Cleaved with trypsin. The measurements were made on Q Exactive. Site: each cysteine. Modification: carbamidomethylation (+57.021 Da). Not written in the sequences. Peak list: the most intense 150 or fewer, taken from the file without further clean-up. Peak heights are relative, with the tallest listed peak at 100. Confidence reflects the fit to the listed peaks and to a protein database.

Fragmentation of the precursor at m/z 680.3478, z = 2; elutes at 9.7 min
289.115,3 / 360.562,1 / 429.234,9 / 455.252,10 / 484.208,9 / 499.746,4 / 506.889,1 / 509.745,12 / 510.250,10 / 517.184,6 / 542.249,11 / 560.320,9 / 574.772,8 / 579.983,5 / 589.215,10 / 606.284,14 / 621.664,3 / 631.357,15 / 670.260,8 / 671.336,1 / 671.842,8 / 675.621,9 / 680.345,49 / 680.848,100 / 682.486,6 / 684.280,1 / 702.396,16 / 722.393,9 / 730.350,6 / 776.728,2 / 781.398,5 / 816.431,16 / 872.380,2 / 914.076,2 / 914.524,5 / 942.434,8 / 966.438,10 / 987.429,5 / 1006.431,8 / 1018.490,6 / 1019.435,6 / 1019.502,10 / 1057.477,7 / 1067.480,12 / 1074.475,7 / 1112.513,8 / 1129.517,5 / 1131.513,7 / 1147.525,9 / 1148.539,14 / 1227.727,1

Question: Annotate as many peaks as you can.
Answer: b4 (429.234), y10++ (509.745), y10++ 13C (510.250), y5 (560.320), y6 (631.357), parent-H2O++ (671.336), parent-NH3++ (671.842), parent++ (680.345), y7 (702.396), y8 (816.431), b10 (942.434), y10 (1018.490), b11 (1057.477), y11-H2O (1129.517), y11 (1147.525)

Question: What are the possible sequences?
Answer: LVESDNAAAADRK
Probability: 0.99

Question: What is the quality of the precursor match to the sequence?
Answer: The error is +1.5 ppm relative to the theoretical m/z of 680.3468.

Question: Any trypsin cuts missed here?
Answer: Yes; the enzyme missed 1, after R12.

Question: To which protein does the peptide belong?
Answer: Uncharacterized protein (CHLRE_18g749797v5, A0A2K3CNK3), residues 1382 to 1394.